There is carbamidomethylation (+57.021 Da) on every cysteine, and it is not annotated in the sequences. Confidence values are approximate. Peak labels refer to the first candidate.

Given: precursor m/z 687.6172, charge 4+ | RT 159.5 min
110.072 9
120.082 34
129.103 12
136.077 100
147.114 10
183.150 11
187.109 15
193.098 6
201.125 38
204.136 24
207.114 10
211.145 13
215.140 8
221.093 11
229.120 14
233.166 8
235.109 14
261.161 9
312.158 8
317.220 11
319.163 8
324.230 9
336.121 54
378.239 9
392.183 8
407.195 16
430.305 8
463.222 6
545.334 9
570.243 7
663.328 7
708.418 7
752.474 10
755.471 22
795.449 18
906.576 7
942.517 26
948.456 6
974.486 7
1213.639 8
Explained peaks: 147.114 is y1 +K | 204.136 is y2 +G | 319.163 is y3 +D | 545.334 is y5 +LI | 755.471 is y7 +PL | 378.239 is y7++ | 229.120 is b2 +DI | 392.183 is b3 +Y | 463.222 is b4 +A | 129.103 is y1-H2O | 187.109 is y2-NH3 | 201.125 is a2 | 183.150 is internal PI-CO | 207.114 is internal YA-CO | 211.145 is internal PI | 235.109 is internal YA | 312.158 is internal DVP | 324.230 is internal PLL | 663.328 is internal PIHWE | 110.072 is immonium H | 136.077 is immonium Y
Matches:
  DIYAAADVPIHWEPVDVTPLLIDGK (strong, 90%)
Mods: none | Explained intensity: 58% | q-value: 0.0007 | Source protein: Isocitrate dehydrogenase [NAD] subunit 2, mitochondrial (IDH2, A0A1D8PGS5) | Taxon: Candida albicans | Observed mass: 2746.440 Da | Residues whose order the peaks leave open: D1-I2, A5-T18, P19-L20

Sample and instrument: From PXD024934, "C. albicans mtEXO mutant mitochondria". The biological material was derived from Candida albicans. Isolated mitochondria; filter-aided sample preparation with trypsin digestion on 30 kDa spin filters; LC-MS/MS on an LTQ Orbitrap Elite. Recorded for this sample: material: isolated mitochondria; extract: FASP trypsin digest. The proteins were cleaved with trypsin. Note that the data were acquired on LTQ Orbitrap Elite with HCD fragmentation.